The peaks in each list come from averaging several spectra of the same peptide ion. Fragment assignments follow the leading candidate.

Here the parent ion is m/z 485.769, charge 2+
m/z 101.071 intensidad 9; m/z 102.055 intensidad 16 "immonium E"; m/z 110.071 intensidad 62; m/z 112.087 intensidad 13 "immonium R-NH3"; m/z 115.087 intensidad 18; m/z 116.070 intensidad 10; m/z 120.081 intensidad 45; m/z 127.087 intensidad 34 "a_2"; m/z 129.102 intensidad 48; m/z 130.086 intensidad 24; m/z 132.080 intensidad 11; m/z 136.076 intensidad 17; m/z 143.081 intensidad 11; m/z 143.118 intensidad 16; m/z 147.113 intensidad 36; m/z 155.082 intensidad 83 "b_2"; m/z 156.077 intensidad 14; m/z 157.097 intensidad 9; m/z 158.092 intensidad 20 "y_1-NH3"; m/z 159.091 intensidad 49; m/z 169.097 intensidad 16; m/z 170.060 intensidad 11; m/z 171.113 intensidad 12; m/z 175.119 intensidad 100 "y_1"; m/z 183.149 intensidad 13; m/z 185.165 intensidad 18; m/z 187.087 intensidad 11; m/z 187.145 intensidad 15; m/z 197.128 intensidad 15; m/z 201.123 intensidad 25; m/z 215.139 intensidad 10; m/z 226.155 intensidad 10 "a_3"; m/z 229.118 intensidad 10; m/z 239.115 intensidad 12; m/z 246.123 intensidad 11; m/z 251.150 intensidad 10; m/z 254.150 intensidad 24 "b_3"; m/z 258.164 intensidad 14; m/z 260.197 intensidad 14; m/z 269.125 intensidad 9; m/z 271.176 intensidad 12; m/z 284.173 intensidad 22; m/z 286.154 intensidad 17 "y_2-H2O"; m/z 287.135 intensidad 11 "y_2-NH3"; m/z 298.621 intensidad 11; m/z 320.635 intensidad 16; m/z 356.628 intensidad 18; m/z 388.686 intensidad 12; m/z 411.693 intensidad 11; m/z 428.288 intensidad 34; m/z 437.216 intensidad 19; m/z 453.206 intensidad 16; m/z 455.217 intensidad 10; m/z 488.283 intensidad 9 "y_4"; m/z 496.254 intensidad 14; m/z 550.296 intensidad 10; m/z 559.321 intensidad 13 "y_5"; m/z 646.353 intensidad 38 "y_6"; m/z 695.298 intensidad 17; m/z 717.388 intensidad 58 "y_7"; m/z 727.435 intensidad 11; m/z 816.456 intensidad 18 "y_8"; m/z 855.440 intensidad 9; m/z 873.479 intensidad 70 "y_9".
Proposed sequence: PGVASALAER
How sure: 99%
Not ruled out: none
Molecular formula: C41H71N13O14; Theoretical neutral mass: 969.5243 Da; Backbone bonds with an ion: 7 of 9; Organism: Escherichia coli; Order taken from the database: L7-E9

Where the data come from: Organism: Escherichia coli. Peptides were fragmented with HCD.